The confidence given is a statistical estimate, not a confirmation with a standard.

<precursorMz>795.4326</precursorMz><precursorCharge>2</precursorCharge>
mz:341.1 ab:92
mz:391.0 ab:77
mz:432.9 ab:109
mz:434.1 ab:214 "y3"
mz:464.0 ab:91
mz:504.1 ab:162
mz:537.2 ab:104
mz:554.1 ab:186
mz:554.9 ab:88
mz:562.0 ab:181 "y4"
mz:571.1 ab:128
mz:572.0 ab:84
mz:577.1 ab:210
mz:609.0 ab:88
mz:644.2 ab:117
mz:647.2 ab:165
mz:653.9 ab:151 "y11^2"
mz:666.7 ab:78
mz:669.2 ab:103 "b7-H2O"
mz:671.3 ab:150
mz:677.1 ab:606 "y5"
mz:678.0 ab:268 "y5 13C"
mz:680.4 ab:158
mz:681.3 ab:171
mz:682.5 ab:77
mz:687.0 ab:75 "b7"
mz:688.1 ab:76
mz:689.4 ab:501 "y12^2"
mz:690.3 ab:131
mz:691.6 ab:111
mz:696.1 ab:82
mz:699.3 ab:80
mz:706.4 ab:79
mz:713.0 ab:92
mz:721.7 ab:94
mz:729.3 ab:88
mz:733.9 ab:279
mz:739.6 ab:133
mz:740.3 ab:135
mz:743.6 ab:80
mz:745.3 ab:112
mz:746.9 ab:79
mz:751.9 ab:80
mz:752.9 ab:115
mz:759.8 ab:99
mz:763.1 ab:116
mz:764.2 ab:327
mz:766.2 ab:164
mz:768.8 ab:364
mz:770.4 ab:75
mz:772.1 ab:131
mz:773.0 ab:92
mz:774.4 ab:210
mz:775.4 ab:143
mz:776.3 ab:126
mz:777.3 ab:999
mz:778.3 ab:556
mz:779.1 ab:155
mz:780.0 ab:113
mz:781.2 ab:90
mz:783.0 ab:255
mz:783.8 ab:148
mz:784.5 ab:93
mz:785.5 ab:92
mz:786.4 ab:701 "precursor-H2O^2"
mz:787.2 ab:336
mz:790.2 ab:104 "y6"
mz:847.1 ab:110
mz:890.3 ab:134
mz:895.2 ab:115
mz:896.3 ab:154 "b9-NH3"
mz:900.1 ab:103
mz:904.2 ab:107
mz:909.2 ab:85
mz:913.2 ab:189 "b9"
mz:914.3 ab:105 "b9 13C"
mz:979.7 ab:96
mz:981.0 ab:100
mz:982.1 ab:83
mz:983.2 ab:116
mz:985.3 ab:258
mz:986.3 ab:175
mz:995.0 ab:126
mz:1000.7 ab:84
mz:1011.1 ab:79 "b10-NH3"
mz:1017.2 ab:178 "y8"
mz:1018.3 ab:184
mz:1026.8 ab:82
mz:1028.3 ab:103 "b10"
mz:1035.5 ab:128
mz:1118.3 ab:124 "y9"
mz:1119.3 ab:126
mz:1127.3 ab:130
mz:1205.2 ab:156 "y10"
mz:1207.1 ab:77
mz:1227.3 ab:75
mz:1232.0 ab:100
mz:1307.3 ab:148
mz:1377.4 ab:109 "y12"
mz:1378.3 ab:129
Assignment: LVATSTNLIDQTWK
Match confidence: 99%
Molecular formula: C71H116N18O23
Mass error: +2.9 ppm
Bonds covered: 10 of 13
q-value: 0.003
Neutral mass: 1588.851 Da
Order taken from the database: L1-V2, T12-K14

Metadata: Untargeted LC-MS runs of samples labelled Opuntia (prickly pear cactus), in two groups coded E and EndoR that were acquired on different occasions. Proteolytic enzyme: trypsin. Fragmented using CID. The fragment scans are low resolution (about ±0.5 m/z).